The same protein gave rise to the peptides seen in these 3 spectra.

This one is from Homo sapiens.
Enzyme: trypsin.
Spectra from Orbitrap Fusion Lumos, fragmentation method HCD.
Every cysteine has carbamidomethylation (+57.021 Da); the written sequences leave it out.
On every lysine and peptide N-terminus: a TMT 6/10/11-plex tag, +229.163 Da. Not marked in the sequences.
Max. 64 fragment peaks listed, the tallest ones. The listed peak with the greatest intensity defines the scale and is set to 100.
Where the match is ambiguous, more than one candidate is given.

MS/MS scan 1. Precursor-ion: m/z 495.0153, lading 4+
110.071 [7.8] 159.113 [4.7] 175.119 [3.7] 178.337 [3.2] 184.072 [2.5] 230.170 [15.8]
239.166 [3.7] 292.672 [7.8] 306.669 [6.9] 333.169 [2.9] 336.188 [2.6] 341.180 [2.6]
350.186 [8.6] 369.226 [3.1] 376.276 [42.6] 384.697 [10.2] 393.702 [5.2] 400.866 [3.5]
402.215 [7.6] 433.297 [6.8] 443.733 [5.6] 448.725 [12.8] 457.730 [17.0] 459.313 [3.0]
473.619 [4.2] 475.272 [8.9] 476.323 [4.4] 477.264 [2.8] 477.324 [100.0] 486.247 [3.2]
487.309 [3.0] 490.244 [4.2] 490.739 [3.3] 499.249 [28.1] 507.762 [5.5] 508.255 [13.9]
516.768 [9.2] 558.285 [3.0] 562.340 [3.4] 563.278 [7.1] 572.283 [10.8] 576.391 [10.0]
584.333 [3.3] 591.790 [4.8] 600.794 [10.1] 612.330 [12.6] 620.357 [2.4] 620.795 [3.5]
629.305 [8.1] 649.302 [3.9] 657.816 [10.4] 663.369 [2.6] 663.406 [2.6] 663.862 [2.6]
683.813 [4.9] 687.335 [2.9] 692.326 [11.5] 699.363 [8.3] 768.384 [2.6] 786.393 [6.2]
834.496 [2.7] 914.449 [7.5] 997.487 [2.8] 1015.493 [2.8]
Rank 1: ASSHSSQTQGGGSVTK, 99%
Interpreted peaks:
110.071 [7.8](Imm-H) 159.113 [4.7](none) 175.119 [3.7](none) 178.337 [3.2](none) 184.072 [2.5](none) 230.170 [15.8](whole tag)
239.166 [3.7](y2++) 292.672 [7.8](none) 306.669 [6.9](b4++) 333.169 [2.9](none) 336.188 [2.6](none) 341.180 [2.6](b5-H2O++)
350.186 [8.6](b5++) 369.226 [3.1](none) 376.276 [42.6](y1) 384.697 [10.2](b6-H2O++) 393.702 [5.2](b6++) 400.866 [3.5](none)
402.215 [7.6](none) 433.297 [6.8](none) 443.733 [5.6](none) 448.725 [12.8](b7-H2O++) 457.730 [17.0](b7++) 459.313 [3.0](y2-H2O)
473.619 [4.2](none) 475.272 [8.9](b3) 476.323 [4.4](none) 477.264 [2.8](none) 477.324 [100.0](y2) 486.247 [3.2](none)
487.309 [3.0](none) 490.244 [4.2](none) 490.739 [3.3](none) 499.249 [28.1](b8-H2O++) 507.762 [5.5](none) 508.255 [13.9](b8++)
516.768 [9.2](none) 558.285 [3.0](none) 562.340 [3.4](none) 563.278 [7.1](b9-H2O++) 572.283 [10.8](b9++) 576.391 [10.0](y3)
584.333 [3.3](a4) 591.790 [4.8](b10-H2O++) 600.794 [10.1](b10++) 612.330 [12.6](b4) 620.357 [2.4](none) 620.795 [3.5](b11-NH3++)
629.305 [8.1](b11++) 649.302 [3.9](b12-NH3++) 657.816 [10.4](b12++) 663.369 [2.6](none) 663.406 [2.6](none) 663.862 [2.6](none)
683.813 [4.9](none) 687.335 [2.9](none) 692.326 [11.5](b13-H2O++) 699.363 [8.3](b5) 768.384 [2.6](b6-H2O) 786.393 [6.2](b6)
834.496 [2.7](y7) 914.449 [7.5](b7) 997.487 [2.8](b8-H2O) 1015.493 [2.8](b8)

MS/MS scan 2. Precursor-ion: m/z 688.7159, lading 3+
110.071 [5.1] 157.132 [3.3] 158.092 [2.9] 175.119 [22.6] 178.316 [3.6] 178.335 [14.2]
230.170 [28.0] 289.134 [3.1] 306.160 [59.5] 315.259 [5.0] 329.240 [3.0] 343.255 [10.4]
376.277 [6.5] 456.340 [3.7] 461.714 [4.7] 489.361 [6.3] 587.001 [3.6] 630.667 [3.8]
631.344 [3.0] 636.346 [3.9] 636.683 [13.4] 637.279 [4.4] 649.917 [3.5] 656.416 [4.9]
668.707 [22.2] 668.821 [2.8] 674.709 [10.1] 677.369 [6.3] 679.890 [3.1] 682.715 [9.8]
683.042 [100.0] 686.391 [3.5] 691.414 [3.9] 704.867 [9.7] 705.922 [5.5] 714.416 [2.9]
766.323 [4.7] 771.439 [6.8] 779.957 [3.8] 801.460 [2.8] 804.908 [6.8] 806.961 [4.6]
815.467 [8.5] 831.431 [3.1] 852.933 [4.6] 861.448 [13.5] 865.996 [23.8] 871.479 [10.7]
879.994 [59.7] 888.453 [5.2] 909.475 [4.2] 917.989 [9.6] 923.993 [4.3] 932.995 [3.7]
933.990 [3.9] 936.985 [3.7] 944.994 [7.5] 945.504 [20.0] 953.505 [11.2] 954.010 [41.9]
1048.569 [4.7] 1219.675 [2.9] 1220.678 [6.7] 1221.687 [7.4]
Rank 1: LLAEKEREMAEMR, 99%
Interpreted peaks:
110.071 [5.1](none) 157.132 [3.3](none) 158.092 [2.9](y1-NH3) 175.119 [22.6](y1) 178.316 [3.6](none) 178.335 [14.2](none)
230.170 [28.0](whole tag) 289.134 [3.1](y2-NH3) 306.160 [59.5](y2) 315.259 [5.0](a1) 329.240 [3.0](none) 343.255 [10.4](b1)
376.277 [6.5](none) 456.340 [3.7](b2) 461.714 [4.7](y7++) 489.361 [6.3](none) 587.001 [3.6](none) 630.667 [3.8](none)
631.344 [3.0](none) 636.346 [3.9](none) 636.683 [13.4](none) 637.279 [4.4](y5) 649.917 [3.5](b7++) 656.416 [4.9](b4)
668.707 [22.2](none) 668.821 [2.8](none) 674.709 [10.1](none) 677.369 [6.3](none) 679.890 [3.1](none) 682.715 [9.8](parent-H2O+++)
683.042 [100.0](parent-NH3+++) 686.391 [3.5](none) 691.414 [3.9](none) 704.867 [9.7](y9++) 705.922 [5.5](b8-NH3++) 714.416 [2.9](none)
766.323 [4.7](y6) 771.439 [6.8](b9-NH3++) 779.957 [3.8](b9++) 801.460 [2.8](none) 804.908 [6.8](y11++) 806.961 [4.6](b10-NH3++)
815.467 [8.5](b10++) 831.431 [3.1](none) 852.933 [4.6](y12-NH3++) 861.448 [13.5](y12++) 865.996 [23.8](none) 871.479 [10.7](b11-NH3++)
879.994 [59.7](b11++) 888.453 [5.2](none) 909.475 [4.2](none) 917.989 [9.6](none) 923.993 [4.3](none) 932.995 [3.7](none)
933.990 [3.9](none) 936.985 [3.7](none) 944.994 [7.5](none) 945.504 [20.0](b12++) 953.505 [11.2](none) 954.010 [41.9](none)
1048.569 [4.7](none) 1219.675 [2.9](none) 1220.678 [6.7](none) 1221.687 [7.4](none)
Probable co-eluting peptide: VLEDSDLK, charge 2, m/z 688.90; its peaks: y1 376.277, y2 489.361, b4 686.391, y4 691.414, b6 888.453, y7 1048.569

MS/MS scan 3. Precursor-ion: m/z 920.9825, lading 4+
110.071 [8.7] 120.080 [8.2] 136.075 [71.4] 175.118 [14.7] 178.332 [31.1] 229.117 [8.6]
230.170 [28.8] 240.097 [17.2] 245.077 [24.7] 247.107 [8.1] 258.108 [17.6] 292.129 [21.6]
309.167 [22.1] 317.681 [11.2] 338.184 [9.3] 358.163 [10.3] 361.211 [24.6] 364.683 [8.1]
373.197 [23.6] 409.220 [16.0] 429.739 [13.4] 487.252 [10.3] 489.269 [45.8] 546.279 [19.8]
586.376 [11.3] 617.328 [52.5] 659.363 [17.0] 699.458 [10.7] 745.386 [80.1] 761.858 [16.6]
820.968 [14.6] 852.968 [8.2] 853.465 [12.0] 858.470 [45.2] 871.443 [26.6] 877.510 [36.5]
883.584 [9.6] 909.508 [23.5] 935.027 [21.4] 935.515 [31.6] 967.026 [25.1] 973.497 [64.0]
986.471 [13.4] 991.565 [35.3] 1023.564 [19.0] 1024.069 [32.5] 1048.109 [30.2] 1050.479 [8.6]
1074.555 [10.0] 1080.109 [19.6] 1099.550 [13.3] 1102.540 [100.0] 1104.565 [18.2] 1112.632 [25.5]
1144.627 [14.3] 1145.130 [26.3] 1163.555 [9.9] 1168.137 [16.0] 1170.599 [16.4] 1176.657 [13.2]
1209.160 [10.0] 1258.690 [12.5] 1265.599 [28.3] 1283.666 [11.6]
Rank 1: MQQQLDEYQELLDIKLALDM(+15.99)EIHAYR, 99%
Interpreted peaks:
110.071 [8.7](Imm-H) 120.080 [8.2](none) 136.075 [71.4](Imm-Y) 175.118 [14.7](y1) 178.332 [31.1](none) 229.117 [8.6](int LD)
230.170 [28.8](whole tag) 240.097 [17.2](int QE-H2O) 245.077 [24.7](int DE) 247.107 [8.1](none) 258.108 [17.6](int QE) 292.129 [21.6](int YQ)
309.167 [22.1](none) 317.681 [11.2](none) 338.184 [9.3](y2) 358.163 [10.3](int LDE) 361.211 [24.6](b1) 364.683 [8.1](none)
373.197 [23.6](none) 409.220 [16.0](y3) 429.739 [13.4](none) 487.252 [10.3](none) 489.269 [45.8](b2) 546.279 [19.8](y4)
586.376 [11.3](int DIK) 617.328 [52.5](b3) 659.363 [17.0](y5) 699.458 [10.7](int LDIK) 745.386 [80.1](b4) 761.858 [16.6](none)
820.968 [14.6](y12-CH4SO++) 852.968 [8.2](y12++) 853.465 [12.0](y12++ M+1) 858.470 [45.2](b5) 871.443 [26.6](y7-CH4SO) 877.510 [36.5](y13-CH4SO++)
883.584 [9.6](none) 909.508 [23.5](y13++) 935.027 [21.4](y14-CH4SO++) 935.515 [31.6](none) 967.026 [25.1](y14++) 973.497 [64.0](b6)
986.471 [13.4](y8-CH4SO) 991.565 [35.3](y15-CH4SO++) 1023.564 [19.0](y15++) 1024.069 [32.5](y15++ M+1) 1048.109 [30.2](y16-CH4SO++) 1050.479 [8.6](y8)
1074.555 [10.0](none) 1080.109 [19.6](y16++) 1099.550 [13.3](y9-CH4SO) 1102.540 [100.0](b7) 1104.565 [18.2](none) 1112.632 [25.5](y17-CH4SO++)
1144.627 [14.3](y17++) 1145.130 [26.3](y17++ M+1) 1163.555 [9.9](y9) 1168.137 [16.0](none) 1170.599 [16.4](none) 1176.657 [13.2](none)
1209.160 [10.0](none) 1258.690 [12.5](none) 1265.599 [28.3](b8) 1283.666 [11.6](none)

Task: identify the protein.
Prelamin-A/C (LMNA, P02545).

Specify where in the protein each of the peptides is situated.
LLAEKEREMAEMR (337-349), MQQQLDEYQELLDIKLALDMEIHAYR (352-377), ASSHSSQTQGGGSVTK (402-417).

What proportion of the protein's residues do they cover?
They cover 8% of the protein, 55 of its 664 residues.